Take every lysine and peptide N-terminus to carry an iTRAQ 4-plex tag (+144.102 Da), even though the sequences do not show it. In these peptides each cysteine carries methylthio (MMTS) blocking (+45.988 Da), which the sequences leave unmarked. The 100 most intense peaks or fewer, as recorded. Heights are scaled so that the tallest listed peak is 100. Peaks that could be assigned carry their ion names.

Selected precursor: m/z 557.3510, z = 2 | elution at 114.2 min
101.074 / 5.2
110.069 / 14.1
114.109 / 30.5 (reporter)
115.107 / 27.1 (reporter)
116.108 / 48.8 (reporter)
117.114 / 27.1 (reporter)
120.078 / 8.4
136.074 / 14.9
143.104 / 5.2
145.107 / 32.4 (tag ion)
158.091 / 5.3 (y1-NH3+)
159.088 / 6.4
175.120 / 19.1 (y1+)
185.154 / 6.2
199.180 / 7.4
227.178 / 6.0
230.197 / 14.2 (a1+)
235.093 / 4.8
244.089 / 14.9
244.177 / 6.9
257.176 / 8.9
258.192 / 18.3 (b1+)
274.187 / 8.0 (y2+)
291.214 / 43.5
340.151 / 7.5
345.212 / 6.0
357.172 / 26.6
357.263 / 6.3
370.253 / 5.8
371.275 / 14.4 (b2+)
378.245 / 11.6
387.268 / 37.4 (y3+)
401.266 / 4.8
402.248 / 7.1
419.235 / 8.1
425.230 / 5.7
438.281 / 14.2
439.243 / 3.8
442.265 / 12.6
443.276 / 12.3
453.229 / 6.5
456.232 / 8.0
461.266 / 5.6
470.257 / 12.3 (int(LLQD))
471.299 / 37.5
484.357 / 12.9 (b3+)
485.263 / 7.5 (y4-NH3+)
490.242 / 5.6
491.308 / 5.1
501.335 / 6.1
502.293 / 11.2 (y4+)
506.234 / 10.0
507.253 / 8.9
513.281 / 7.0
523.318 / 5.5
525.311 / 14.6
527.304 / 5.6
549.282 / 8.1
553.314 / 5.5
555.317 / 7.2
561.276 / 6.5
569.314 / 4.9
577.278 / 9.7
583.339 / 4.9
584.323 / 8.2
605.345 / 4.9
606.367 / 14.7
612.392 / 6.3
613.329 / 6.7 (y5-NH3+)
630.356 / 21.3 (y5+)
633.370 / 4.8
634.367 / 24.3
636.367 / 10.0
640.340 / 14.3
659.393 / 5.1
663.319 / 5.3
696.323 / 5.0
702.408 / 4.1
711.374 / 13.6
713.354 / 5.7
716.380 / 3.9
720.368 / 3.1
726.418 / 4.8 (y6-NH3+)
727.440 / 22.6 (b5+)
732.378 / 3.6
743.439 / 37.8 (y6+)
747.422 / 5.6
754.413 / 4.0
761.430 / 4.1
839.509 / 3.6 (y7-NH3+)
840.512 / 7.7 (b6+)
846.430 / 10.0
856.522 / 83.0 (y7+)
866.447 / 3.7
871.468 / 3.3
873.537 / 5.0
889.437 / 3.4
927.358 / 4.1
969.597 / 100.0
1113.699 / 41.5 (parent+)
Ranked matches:
  ILLQDLVR, confident, 99%
PTMs: only the fixed ones
Chemical formula: C48[13C]3H92N13[15N]O13
Backbone bonds with an ion: 7 of 7
From protein: 2,3-bisphosphoglycerate-independent phosphoglycerate mutase (gpmI-1, B7JBS1)
Organism: Acidithiobacillus ferrooxidans

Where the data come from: The biological source of the sample is Acidithiobacillus ferrooxidans ATCC 53993. Conditions of this sample: strain: ATCC 53993; material: cells; itraq mix: control (114), adapted to 100 mM CdSO4 (115), 60 min shock in 75 mM CdSO4 (116). Digestion: trypsin. Note that the instrument was TripleTOF 5600.